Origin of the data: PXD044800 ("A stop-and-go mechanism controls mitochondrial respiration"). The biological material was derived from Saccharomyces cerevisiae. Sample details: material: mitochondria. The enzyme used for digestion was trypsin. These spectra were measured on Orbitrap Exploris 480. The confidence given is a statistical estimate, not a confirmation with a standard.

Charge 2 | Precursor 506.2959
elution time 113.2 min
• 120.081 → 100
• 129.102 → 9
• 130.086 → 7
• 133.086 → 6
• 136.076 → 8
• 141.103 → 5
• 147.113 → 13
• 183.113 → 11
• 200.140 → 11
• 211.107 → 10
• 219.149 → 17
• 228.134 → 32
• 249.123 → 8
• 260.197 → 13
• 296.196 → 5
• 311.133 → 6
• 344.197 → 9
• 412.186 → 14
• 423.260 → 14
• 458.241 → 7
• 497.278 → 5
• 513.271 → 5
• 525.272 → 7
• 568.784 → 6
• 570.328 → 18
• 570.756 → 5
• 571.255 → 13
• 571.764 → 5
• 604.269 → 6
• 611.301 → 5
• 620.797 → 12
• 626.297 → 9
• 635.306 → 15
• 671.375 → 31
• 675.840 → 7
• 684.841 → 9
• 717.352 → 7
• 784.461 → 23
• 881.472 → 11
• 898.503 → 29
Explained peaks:
* 147.113 = y1
* 260.197 = y2
* 423.260 = y3
* 570.328 = y4
* 671.375 = y5
* 784.461 = y6
* 898.503 = y7
* 228.134 = b2
* 129.102 = y1-18
* 130.086 = y1-17
* 881.472 = y7-17
* 211.107 = b2-17
* 200.140 = a2
* 249.123 = internal TF
* 412.186 = internal TFY
* 525.272 = internal ITFY
* 120.081 = imm F
* 136.076 = imm Y
Match: INITFYIK
How sure: firm, 99%
Other candidates: n/a
Bonds covered: 7 of 7
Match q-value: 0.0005
Protein's organism: Saccharomyces cerevisiae